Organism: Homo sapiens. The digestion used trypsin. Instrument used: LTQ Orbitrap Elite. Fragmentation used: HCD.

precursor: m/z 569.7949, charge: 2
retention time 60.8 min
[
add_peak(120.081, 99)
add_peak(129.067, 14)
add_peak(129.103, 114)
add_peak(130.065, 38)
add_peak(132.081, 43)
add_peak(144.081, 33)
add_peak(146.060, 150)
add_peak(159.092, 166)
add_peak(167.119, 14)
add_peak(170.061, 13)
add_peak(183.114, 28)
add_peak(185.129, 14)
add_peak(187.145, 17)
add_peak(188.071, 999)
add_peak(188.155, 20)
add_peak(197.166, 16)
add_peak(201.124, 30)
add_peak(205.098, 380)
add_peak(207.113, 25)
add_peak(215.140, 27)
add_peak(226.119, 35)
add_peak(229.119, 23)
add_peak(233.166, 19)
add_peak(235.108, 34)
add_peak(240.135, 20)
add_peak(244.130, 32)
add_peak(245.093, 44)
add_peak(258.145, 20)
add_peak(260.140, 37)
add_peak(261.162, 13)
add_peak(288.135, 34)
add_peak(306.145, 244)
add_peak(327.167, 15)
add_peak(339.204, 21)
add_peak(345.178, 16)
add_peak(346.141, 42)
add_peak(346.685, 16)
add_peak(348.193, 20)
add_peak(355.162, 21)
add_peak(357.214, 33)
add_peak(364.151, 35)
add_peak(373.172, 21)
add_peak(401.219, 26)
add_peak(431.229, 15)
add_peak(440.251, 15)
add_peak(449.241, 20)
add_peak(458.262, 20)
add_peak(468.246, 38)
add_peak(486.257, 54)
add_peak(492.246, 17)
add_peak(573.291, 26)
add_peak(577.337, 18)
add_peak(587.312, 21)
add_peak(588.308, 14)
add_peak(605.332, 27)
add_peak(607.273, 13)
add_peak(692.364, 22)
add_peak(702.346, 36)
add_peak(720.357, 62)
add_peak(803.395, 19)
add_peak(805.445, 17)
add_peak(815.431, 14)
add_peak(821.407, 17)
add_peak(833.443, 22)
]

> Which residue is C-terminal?
Tryptophan (W)

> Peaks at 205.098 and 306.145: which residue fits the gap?
Peak-to-peak difference 101.047; matches threonine (T), residue mass 101.048.

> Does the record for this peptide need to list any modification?
Nope.

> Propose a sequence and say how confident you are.
LDKESFLTW
Estimated probability: 99%

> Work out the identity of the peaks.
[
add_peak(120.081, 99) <imm F>
add_peak(129.067, 14) <?>
add_peak(129.103, 114) <?>
add_peak(130.065, 38) <?>
add_peak(132.081, 43) <?>
add_peak(144.081, 33) <?>
add_peak(146.060, 150) <?>
add_peak(159.092, 166) <imm W>
add_peak(167.119, 14) <?>
add_peak(170.061, 13) <?>
add_peak(183.114, 28) <?>
add_peak(185.129, 14) <?>
add_peak(187.145, 17) <?>
add_peak(188.071, 999) <?>
add_peak(188.155, 20) <?>
add_peak(197.166, 16) <?>
add_peak(201.124, 30) <a2>
add_peak(205.098, 380) <y1>
add_peak(207.113, 25) <?>
add_peak(215.140, 27) <?>
add_peak(226.119, 35) <?>
add_peak(229.119, 23) <b2>
add_peak(233.166, 19) <?>
add_peak(235.108, 34) <?>
add_peak(240.135, 20) <?>
add_peak(244.130, 32) <?>
add_peak(245.093, 44) <?>
add_peak(258.145, 20) <?>
add_peak(260.140, 37) <?>
add_peak(261.162, 13) <?>
add_peak(288.135, 34) <y2-H2O>
add_peak(306.145, 244) <y2>
add_peak(327.167, 15) <int. KES-H2O>
add_peak(339.204, 21) <b3-H2O>
add_peak(345.178, 16) <int. KES>
add_peak(346.141, 42) <int. ESF-H2O>
add_peak(346.685, 16) <?>
add_peak(348.193, 20) <int. SFL>
add_peak(355.162, 21) <int. DKE-H2O>
add_peak(357.214, 33) <b3>
add_peak(364.151, 35) <int. ESF>
add_peak(373.172, 21) <int. DKE>
add_peak(401.219, 26) <y3-H2O>
add_peak(431.229, 15) <?>
add_peak(440.251, 15) <?>
add_peak(449.241, 20) <int. SFLT>
add_peak(458.262, 20) <a4>
add_peak(468.246, 38) <b4-H2O>
add_peak(486.257, 54) <b4>
add_peak(492.246, 17) <int. KESF>
add_peak(573.291, 26) <b5>
add_peak(577.337, 18) <?>
add_peak(587.312, 21) <?>
add_peak(588.308, 14) <?>
add_peak(605.332, 27) <?>
add_peak(607.273, 13) <?>
add_peak(692.364, 22) <a6>
add_peak(702.346, 36) <b6-H2O>
add_peak(720.357, 62) <b6>
add_peak(803.395, 19) <?>
add_peak(805.445, 17) <a7>
add_peak(815.431, 14) <b7-H2O>
add_peak(821.407, 17) <?>
add_peak(833.443, 22) <b7>
]